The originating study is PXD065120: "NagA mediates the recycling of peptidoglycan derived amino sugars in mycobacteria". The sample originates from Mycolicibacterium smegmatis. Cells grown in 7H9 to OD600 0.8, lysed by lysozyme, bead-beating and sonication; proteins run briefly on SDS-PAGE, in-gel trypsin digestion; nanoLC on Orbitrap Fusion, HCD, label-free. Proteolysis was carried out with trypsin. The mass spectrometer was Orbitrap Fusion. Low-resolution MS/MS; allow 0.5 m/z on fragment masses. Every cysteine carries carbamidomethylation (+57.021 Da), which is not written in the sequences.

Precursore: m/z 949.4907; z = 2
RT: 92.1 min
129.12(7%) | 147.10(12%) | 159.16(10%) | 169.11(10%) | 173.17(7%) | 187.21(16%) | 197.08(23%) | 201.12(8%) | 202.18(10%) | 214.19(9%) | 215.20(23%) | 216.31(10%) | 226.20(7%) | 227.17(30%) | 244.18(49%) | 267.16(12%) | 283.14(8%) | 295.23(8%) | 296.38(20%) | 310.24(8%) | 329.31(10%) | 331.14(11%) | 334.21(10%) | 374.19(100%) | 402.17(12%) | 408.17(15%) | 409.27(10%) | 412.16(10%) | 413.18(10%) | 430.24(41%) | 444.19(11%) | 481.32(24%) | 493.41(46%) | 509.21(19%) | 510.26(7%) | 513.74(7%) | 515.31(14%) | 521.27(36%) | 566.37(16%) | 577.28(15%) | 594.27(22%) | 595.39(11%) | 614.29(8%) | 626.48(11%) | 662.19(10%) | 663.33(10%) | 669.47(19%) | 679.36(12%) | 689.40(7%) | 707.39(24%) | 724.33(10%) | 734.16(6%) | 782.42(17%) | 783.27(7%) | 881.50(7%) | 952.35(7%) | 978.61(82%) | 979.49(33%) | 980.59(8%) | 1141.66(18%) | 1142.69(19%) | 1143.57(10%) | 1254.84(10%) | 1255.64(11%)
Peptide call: LTVNSELYPVLCGSAFK
Assignment confidence: high
Modified residues: only the fixed ones
Monoisotopic mass: 1896.9655 Da
Precursor error: +0.7 ppm
Backbone bonds with an ion: 10 of 16
Source protein: Elongation factor G (fusA, A4ZHU4)
Species: Mycolicibacterium smegmatis
Precursor neutral mass: 1896.967 Da
Stretches of unproven order: L1-T2, V3-S5, G13-F16
Annotated peaks: 129.12 -> y1-H2O+, 147.10 -> y1+, 187.21 -> a2+, 197.08 -> b2-H2O+, 215.20 -> b2+, 296.38 -> b3-H2O+, 509.21 -> y5+, 510.26 -> y5+ iso1, 515.31 -> b5+, 626.48 -> b6-H2O+, 669.47 -> y6+, 782.42 -> y7+, 783.27 -> y7+ iso1, 881.50 -> y8+, 978.61 -> y9+, 979.49 -> y9+ iso1, 1141.66 -> y10+, 1254.84 -> y11+